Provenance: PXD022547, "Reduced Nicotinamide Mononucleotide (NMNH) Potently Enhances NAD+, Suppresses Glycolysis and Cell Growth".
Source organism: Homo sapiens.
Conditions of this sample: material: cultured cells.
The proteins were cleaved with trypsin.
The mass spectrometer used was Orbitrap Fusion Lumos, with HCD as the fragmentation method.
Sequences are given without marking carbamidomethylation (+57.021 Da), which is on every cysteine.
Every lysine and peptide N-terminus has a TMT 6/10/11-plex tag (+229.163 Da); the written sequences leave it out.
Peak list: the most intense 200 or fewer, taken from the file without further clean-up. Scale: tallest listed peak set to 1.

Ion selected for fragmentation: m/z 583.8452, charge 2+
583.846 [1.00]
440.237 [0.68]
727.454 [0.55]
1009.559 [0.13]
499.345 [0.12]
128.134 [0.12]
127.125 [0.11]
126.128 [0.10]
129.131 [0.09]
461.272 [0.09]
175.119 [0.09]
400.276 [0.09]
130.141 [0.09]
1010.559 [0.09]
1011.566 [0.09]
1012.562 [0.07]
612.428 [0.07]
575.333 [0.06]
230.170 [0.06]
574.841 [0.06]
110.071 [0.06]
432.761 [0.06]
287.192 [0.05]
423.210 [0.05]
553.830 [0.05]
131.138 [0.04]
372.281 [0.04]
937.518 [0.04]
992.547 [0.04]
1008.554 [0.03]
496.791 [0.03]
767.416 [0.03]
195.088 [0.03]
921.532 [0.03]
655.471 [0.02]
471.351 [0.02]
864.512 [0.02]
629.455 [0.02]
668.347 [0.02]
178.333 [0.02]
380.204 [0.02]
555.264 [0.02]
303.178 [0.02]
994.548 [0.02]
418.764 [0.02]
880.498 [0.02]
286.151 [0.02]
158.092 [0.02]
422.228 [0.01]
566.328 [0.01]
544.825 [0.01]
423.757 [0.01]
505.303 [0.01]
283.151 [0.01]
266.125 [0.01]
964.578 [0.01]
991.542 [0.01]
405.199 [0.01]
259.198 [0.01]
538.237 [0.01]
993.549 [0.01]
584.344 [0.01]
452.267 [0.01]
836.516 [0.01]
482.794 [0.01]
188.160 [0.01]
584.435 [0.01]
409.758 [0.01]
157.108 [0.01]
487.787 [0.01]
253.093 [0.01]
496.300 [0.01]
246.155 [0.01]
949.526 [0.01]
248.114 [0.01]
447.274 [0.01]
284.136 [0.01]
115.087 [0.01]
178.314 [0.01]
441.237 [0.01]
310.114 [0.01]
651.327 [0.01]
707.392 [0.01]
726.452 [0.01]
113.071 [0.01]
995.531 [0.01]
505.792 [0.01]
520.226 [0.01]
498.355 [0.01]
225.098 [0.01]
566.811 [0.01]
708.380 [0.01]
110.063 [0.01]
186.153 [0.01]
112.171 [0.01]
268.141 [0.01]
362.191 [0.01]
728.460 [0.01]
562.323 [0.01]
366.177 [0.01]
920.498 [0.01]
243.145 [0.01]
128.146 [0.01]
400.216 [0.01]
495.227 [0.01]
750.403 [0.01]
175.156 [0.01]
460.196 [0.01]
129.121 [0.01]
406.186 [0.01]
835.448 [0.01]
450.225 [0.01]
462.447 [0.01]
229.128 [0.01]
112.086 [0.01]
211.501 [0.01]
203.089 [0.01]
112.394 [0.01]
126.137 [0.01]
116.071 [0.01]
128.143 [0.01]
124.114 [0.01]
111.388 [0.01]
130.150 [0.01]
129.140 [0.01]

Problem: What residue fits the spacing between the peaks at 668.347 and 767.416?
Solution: The residue mass of valine (V) is 99.068, which matches the gap of 99.069.

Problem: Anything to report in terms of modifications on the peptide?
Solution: No modification to report.

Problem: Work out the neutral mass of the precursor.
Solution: By the relation M = (m/z − 1.00728) × 2, M is 1165.676 Da.

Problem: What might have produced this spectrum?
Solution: GLVLDHGAR (secure, 99%)

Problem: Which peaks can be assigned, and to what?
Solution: 110.071 [Imm-H], 112.086 [Imm-R-NH3], 126.128 [reporter ion], 127.125 [reporter ion], 128.134 [reporter ion], 128.143 [reporter ion], 129.131 [reporter ion], 129.140 [reporter ion], 130.141 [reporter ion], 131.138 [reporter ion], 157.108 [y1-H2O], 158.092 [y1-NH3], 175.119 [y1], 195.088 [internal HG], 225.098 [internal DH-CO], 229.128 [y2-NH3], 230.170 [whole tag], 246.155 [y2], 253.093 [internal DH], 259.198 [a1], 266.125 [internal HGA], 286.151 [y3-NH3], 287.192 [b1], 303.178 [y3], 310.114 [internal DHG], 366.177 [internal LDH], 372.281 [a2], 400.276 [b2], 422.228 [y4-H2O], 423.210 [y4-NH3], 423.757 [b6-H2O++], 432.761 [b6++], 440.237 [y4], 441.237 [y4 M+1], 452.267 [b7-H2O++], 461.272 [b7++], 471.351 [a3], 487.787 [b8-H2O++], 496.791 [b8++], 499.345 [b3], 538.237 [y5-NH3], 555.264 [y5], 574.841 [prec-H2O++], 575.333 [prec-NH3++], 583.846 [prec++], 584.344 [prec++ M+1], 584.435 [a4], 612.428 [b4], 651.327 [y6-NH3], 668.347 [y6], 727.454 [b5], 728.460 [b5 M+1], 767.416 [y7], 836.516 [a6], 864.512 [b6], 880.498 [y8], 921.532 [b7]